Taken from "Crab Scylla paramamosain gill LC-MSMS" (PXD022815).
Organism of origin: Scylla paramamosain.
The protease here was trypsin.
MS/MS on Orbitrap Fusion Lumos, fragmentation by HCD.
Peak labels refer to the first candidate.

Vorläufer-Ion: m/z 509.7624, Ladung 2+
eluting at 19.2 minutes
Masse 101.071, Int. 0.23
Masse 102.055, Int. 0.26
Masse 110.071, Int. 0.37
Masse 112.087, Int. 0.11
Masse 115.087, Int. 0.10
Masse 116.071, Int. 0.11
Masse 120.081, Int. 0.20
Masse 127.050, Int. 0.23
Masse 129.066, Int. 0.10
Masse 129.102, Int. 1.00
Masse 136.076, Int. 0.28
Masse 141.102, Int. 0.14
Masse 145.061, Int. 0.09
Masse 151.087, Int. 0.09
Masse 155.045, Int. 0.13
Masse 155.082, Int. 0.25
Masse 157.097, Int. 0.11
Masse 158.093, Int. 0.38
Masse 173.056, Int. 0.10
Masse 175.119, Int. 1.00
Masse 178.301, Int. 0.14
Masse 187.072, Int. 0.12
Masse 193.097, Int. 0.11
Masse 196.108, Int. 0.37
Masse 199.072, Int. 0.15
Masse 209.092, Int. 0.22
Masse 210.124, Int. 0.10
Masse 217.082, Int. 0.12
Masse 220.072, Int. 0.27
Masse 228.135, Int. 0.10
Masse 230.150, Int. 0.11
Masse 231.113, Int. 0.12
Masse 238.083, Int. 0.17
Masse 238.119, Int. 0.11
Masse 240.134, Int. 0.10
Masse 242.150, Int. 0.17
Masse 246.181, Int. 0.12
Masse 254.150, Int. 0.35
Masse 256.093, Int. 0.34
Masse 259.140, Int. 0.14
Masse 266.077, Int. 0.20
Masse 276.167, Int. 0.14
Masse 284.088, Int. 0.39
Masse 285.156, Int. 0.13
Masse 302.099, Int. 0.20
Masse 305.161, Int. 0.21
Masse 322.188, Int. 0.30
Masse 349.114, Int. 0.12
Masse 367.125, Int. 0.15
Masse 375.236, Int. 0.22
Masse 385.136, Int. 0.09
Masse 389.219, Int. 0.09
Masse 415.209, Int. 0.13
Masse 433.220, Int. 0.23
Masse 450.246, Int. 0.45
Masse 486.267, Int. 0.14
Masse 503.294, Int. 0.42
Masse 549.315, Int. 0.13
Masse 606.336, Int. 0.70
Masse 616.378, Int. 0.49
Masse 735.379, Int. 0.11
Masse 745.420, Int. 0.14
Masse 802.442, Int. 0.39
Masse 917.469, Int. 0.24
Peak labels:
  175.119 y1
  276.167 y2
  375.236 y3
  503.294 y4
  616.378 y5
  745.420 y6
  802.442 y7
  917.469 y8
  217.082 b2
  158.093 y1-NH3
  259.140 y2-NH3
  486.267 y4-NH3
  199.072 b2-H2O
  256.093 b3-H2O
  385.136 b4-H2O
  284.088 int DGE-H2O
  302.099 int DGE
  101.071 immonium Q
  102.055 immonium E
  112.087 immonium R-NH3
Assignment: TDGELQVTR (secure, 99%)
PTMs: none
Error: +1.1 ppm
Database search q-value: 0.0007